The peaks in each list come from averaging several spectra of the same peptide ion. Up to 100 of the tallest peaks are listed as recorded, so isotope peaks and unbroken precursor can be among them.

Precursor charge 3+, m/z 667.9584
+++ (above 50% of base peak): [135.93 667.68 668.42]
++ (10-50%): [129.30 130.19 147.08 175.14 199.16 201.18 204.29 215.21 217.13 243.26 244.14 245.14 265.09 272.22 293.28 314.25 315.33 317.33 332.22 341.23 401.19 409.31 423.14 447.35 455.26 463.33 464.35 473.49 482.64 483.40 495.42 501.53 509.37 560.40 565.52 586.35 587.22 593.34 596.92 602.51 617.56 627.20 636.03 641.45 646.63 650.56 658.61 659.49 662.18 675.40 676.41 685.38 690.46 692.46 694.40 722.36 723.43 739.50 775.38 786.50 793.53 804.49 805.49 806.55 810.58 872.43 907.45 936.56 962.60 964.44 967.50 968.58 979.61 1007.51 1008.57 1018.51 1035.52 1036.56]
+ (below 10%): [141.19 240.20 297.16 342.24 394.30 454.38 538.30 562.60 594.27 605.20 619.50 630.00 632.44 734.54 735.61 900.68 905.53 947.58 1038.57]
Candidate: C(+57.02)RFEEANGAYEDLDQGK - almost certain, 99%
Calculated mass: 2000.8534 Da
Share of listed intensity explained: 34%
Cleavages seen: 14 of 16
Residues the ladder does not order: C1-F3
Peaks accounted for: 147.08 (y1), 204.29 (y2), 297.16 (b4(2+)), 314.25 (y3-18), 332.22 (y3), 447.35 (y4), 454.38 (b7(2+)), 464.35 (b3), 482.64 (b8(2+)), 560.40 (y5), 593.34 (b4), 662.18 (precursor-18(3+)), 675.40 (y6), 676.41 (y6+i), 694.40 (a5), 722.36 (b5), 723.43 (b5+i), 775.38 (b6-18), 793.53 (b6), 804.49 (y7), 805.49 (y7+i), 907.45 (b7), 964.44 (b8), 967.50 (y8), 968.58 (y8+i), 1035.52 (b9), 1036.56 (b9+i), 1038.57 (y9)

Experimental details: The material is from Zea mays. The data were collected using HCD fragmentation. Fragment m/z values are accurate only to about 0.5.